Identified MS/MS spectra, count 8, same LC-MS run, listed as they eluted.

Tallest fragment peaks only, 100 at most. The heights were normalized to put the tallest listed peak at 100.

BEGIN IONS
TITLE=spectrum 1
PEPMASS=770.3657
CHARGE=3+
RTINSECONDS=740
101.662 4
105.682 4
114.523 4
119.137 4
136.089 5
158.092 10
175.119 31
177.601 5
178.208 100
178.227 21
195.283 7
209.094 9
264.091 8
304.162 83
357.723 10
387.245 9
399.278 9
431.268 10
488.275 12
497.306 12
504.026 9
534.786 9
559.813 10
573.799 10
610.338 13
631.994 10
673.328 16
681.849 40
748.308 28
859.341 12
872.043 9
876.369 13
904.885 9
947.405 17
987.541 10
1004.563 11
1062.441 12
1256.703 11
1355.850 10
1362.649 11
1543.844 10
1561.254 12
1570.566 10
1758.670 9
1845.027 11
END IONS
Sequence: [+229.1629]-RQLSSSSGNTDAQAEEDER
ID confidence: 0.99
Chemical formula: C87[13C]4H150N29[15N]O40 | Taxon: Mus musculus
What each peak is: y1 = 175.119 | y2 = 304.162 | y6 = 748.308 | y7 = 876.369 | y8 = 947.405 | y9 = 1062.441 | b4 2+ = 357.723 | b7 2+ = 488.275 | b9 2+ = 573.799 | b11 2+ = 681.849 | y1-NH3 = 158.092 | y7-NH3 = 859.341 | b2-NH3 = 497.306 | b11-NH3 2+ = 673.328

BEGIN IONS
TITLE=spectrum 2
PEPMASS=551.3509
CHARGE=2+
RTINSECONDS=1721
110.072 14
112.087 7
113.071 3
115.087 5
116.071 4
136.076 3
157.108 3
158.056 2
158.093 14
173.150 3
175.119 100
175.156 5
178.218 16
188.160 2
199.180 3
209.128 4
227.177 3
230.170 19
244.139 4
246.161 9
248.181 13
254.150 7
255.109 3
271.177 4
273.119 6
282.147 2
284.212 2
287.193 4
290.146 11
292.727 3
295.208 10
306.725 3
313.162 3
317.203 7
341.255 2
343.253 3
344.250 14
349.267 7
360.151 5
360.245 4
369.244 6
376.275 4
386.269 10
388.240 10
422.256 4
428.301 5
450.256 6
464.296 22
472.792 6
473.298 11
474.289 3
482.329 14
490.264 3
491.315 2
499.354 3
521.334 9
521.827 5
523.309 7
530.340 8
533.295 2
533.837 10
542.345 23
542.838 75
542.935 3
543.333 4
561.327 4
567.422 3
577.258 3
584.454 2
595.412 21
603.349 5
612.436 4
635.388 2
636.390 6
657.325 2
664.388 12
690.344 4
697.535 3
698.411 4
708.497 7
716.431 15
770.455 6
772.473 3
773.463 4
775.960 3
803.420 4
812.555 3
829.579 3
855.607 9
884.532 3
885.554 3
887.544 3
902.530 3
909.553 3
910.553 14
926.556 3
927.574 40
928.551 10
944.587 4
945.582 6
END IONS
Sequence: [+229.1629]-RLIISDR
ID confidence: 0.95
Chemical formula: C45[13C]4H89N14[15N]O13
What each peak is: y1 = 175.119 | y2 = 290.146 | y4 = 490.264 | y5 = 603.349 | y6 = 716.431 | b1 = 386.269 | b2 = 499.354 | b3 = 612.436 | b5 = 812.555 | b6 = 927.574 | b6 2+ = 464.296 | y1-H2O = 157.108 | y1-NH3 = 158.093 | y2-NH3 = 273.119 | y3-NH3 = 360.151 | y6-H2O = 698.411 | b2-NH3 = 482.329 | b3-NH3 = 595.412 | b4-NH3 = 708.497 | b6-NH3 = 910.553 | a3 = 584.454 | p-H2O 2+ = 542.345 | p-NH3 2+ = 542.838 | int LI-CO = 199.180 | int LI = 227.177 | Imm-R-NH3 = 112.087 | cleaved tag = 230.170

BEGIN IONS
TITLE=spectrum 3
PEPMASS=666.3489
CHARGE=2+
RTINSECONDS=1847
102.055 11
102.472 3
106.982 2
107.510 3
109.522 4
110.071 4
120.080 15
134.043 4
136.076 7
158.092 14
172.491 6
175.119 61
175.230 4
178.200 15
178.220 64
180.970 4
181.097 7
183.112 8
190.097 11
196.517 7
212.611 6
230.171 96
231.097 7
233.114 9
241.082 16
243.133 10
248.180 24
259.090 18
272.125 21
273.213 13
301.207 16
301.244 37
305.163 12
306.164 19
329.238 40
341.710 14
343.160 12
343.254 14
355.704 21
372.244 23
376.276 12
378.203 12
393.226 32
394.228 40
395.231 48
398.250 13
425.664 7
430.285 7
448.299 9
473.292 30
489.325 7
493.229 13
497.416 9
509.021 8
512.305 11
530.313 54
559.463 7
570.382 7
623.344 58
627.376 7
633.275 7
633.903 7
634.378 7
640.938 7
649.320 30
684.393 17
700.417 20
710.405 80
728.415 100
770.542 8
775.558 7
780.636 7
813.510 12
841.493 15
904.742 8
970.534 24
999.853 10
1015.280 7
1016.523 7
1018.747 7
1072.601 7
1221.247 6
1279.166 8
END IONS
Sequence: [+229.1629]-AATGPTIEEVD
ID confidence: 0.99
Chemical formula: C54[13C]4H95N12[15N]O22
What each peak is: y1 = 134.043 | y2 = 233.114 | b1 = 301.207 | b2 = 372.244 | b3 = 473.292 | b4 = 530.313 | b5 = 627.376 | b6 = 728.415 | b7 = 841.493 | b8 = 970.534 | b4-H2O = 512.305 | b6-H2O = 710.405 | a1 = 273.213 | a6 = 700.417 | Imm-E = 102.055 | cleaved tag = 230.171

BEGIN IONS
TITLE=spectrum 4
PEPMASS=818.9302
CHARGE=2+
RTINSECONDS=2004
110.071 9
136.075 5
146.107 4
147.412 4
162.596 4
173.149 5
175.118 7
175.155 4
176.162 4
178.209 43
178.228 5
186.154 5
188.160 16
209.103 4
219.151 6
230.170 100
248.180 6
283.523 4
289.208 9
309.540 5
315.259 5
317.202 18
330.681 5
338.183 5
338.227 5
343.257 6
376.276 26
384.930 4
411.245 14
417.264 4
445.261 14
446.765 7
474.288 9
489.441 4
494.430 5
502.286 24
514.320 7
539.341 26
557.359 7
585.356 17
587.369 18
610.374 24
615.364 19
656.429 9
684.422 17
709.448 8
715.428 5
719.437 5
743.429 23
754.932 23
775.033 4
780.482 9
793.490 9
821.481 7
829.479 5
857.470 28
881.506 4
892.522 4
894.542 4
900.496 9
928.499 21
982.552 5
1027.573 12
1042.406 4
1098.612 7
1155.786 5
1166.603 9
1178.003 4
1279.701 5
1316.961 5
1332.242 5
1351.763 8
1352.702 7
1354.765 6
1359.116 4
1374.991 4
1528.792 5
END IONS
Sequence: [+229.1629]-LGNAVHAM[+15.9949]IM[+15.9949]YR
ID confidence: 0.90
Chemical formula: C68[13C]4H118N19[15N]O19S2 | Taxon: Mus musculus
What each peak is: y1 = 175.118 | y2 = 338.183 | b1 = 343.257 | b3 = 514.320 | b4 = 585.356 | b5 = 684.422 | b6 = 821.481 | b6 2+ = 411.245 | b7 = 892.522 | b7 2+ = 446.765 | a1 = 315.259 | a4 = 557.359 | a5 = 656.429 | a6 = 793.490 | Imm-H = 110.071 | Imm-Y = 136.075 | cleaved tag = 230.170
Likely also present: [+229.1629]-SQGLQNAVAYK[+229.1629], 2+, precursor 818.98. Ions: y1 = 376.276 | b2 = 445.261 | b3 = 502.286 | y2 = 539.341 | y3 = 610.374 | b4 = 615.364 | y4 = 709.448 | b5 = 743.429 | y5 = 780.482 | b6 = 857.470 | b8 = 1027.573 | b9 = 1098.612

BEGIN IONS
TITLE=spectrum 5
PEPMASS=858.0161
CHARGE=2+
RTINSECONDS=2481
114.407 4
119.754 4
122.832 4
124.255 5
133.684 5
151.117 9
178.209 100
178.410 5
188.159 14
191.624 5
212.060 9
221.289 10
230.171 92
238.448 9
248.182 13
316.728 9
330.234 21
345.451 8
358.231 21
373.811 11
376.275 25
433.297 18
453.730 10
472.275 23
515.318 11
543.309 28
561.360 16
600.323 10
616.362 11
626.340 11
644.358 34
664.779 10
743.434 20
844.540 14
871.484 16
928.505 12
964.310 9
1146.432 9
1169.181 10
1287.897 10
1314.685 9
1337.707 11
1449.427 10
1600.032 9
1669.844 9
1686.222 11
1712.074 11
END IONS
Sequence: [+229.1629]-QNATVQGLIQGK[+229.1629]
ID confidence: 0.99
Chemical formula: C69[13C]8H133N19[15N]2O22 | Taxon: Mus musculus
What each peak is: y1 = 376.275 | y2 = 433.297 | y3 = 561.360 | y6 = 844.540 | b1 = 358.231 | b2 = 472.275 | b3 = 543.309 | b4 = 644.358 | b5 = 743.434 | b6 = 871.484 | b7 = 928.505 | b4-H2O = 626.340 | a1 = 330.234 | a3 = 515.318 | a4 = 616.362 | cleaved tag = 230.171

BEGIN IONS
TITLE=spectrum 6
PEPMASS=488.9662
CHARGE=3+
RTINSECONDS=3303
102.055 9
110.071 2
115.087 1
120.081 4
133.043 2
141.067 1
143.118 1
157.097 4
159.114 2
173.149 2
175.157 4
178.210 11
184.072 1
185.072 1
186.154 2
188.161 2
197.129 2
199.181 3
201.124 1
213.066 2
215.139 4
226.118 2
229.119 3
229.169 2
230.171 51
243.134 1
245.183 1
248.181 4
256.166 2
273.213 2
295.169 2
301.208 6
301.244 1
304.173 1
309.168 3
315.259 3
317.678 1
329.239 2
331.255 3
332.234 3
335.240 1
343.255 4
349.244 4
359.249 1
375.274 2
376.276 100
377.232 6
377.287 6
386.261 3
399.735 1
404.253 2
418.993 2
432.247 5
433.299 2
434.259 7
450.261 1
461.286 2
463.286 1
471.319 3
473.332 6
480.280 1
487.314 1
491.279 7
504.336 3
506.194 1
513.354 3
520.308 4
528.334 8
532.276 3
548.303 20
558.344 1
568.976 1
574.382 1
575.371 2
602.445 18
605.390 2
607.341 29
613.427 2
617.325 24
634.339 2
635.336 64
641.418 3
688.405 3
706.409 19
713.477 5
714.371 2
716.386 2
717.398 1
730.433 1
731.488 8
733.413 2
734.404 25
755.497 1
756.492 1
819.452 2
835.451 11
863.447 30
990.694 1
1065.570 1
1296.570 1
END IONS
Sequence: [+229.1629]-FGGGSVELLK[+229.1629]
ID confidence: 0.99
Chemical formula: C62[13C]8H115N13[15N]2O18 | Taxon: Mus musculus
What each peak is: y1 = 376.276 | y2 2+ = 245.183 | y3 = 602.445 | y4 = 731.488 | b2 = 434.259 | b3 = 491.279 | b4 = 548.303 | b5 = 635.336 | b6 = 734.404 | b7 = 863.447 | y1-NH3 = 359.249 | y4-H2O = 713.477 | b5-H2O = 617.325 | b6-H2O = 716.386 | a1 = 349.244 | a3 = 463.286 | a4 = 520.308 | a5 = 607.341 | a6 = 706.409 | a7 = 835.451 | int VE-CO = 201.124 | int EL-CO = 215.139 | int VE = 229.119 | int EL = 243.134 | Imm-E = 102.055 | Imm-F = 120.081 | cleaved tag = 230.171

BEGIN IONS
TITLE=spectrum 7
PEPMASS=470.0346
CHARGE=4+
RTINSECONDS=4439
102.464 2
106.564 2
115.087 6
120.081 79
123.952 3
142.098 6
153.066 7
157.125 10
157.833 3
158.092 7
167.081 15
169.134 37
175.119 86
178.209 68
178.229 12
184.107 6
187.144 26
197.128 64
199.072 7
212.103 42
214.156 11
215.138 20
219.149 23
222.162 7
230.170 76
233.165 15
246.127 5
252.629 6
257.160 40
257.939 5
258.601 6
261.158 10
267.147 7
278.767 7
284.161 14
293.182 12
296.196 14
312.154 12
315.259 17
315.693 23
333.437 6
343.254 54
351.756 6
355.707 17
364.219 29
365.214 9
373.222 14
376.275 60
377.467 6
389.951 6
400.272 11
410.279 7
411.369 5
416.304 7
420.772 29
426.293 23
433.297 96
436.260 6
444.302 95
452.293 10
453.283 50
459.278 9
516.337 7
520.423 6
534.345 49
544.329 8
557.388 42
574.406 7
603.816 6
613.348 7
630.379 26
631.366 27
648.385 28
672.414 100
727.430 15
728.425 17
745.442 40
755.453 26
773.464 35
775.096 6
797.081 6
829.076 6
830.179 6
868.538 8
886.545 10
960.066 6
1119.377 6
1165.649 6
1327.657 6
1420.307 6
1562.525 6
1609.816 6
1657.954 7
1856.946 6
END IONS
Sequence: [+229.1629]-LTLDTIFVPNTGK[+229.1629]
ID confidence: 0.99
Chemical formula: C81[13C]8H147N17[15N]2O24 | Taxon: Mus musculus
What each peak is: y1 = 376.275 | y2 = 433.297 | y3 = 534.345 | y4 = 648.385 | y5 = 745.442 | y5 2+ = 373.222 | b1 = 343.254 | b2 = 444.302 | b3 = 557.388 | b4 = 672.414 | b5 = 773.464 | b6 = 886.545 | y3-H2O = 516.337 | y4-H2O = 630.379 | y4-NH3 = 631.366 | y4-H2O 2+ = 315.693 | y5-H2O = 727.430 | y5-H2O 2+ = 364.219 | b2-H2O = 426.293 | b5-H2O = 755.453 | b6-H2O = 868.538 | a1 = 315.259 | a2 = 416.304 | int VP-CO = 169.134 | int PN-CO = 184.107 | int TL-CO = 187.144 | int VP = 197.128 | int PN = 212.103 | int TL = 215.138 | int IF-CO = 233.165 | int IF = 261.158 | Imm-F = 120.081 | cleaved tag = 230.170

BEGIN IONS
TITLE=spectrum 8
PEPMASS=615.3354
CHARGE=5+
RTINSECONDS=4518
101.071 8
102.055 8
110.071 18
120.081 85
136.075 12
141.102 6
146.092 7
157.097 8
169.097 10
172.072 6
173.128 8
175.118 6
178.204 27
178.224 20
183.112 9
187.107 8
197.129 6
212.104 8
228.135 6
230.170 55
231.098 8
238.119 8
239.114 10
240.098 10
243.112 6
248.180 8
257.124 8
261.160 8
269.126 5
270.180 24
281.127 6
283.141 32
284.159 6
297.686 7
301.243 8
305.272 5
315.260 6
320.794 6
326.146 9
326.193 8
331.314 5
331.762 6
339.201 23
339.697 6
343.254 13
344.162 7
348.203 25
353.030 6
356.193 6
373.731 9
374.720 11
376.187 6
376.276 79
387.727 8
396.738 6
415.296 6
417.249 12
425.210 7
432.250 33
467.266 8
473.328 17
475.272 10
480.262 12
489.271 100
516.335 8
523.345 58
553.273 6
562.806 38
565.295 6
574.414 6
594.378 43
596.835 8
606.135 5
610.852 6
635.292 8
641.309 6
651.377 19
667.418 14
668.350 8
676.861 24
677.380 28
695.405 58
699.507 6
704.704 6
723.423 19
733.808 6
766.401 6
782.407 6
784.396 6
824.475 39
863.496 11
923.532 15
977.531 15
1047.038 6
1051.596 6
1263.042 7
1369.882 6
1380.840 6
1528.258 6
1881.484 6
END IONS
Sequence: [+229.1629]-LHGGTPANFLDVGGGATVQQVTEAFK[+229.1629]
ID confidence: 0.99
Chemical formula: C132[13C]8H220N34[15N]2O41 | Taxon: Mus musculus
What each peak is: y1 = 376.276 | y2 = 523.345 | y3 = 594.378 | y4 = 723.423 | y5 = 824.475 | y6 = 923.532 | y7 = 1051.596 | b1 = 343.254 | b4 2+ = 297.686 | b5 = 695.405 | b5 2+ = 348.203 | b6 2+ = 396.738 | b7 = 863.496 | b7 2+ = 432.250 | b8 = 977.531 | b8 2+ = 489.271 | b9 2+ = 562.806 | b11 2+ = 676.861 | b5-H2O = 677.380 | b5-H2O 2+ = 339.201 | b6-H2O 2+ = 387.727 | b8-H2O 2+ = 480.262 | b11-NH3 2+ = 668.350 | a1 = 315.260 | int PA-CO = 141.102 | int VG = 157.097 | int PA = 169.097 | int GGG = 172.072 | int VQ = 228.135 | int TE = 231.098 | int QQ = 257.124 | int FL = 261.160 | int PAN = 283.141 | int VQQ = 356.193 | int FLD = 376.187 | Imm-Q = 101.071 | Imm-E = 102.055 | Imm-H = 110.071 | Imm-F = 120.081 | cleaved tag = 230.170

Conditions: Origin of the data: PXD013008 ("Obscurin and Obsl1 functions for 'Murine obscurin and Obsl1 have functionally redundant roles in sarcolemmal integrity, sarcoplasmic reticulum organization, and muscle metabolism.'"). The origin of the sample is Mus musculus. The study asks what unique and redundant roles obscurin and its homolog Obsl1 play in skeletal muscle, using obscurin knockout, muscle-specific Obsl1 knockout and double knockout mice. Tibialis anterior and soleus muscle proteomes were compared between control and knockout genotypes using isobaric labelling with all genotypes multiplexed in one set per muscle. Sample conditions: run type: fraction series; material: soleus muscle. Protein digestion was performed with trypsin. Spectra were acquired by HCD fragmentation; the instrument was LTQ Orbitrap Elite.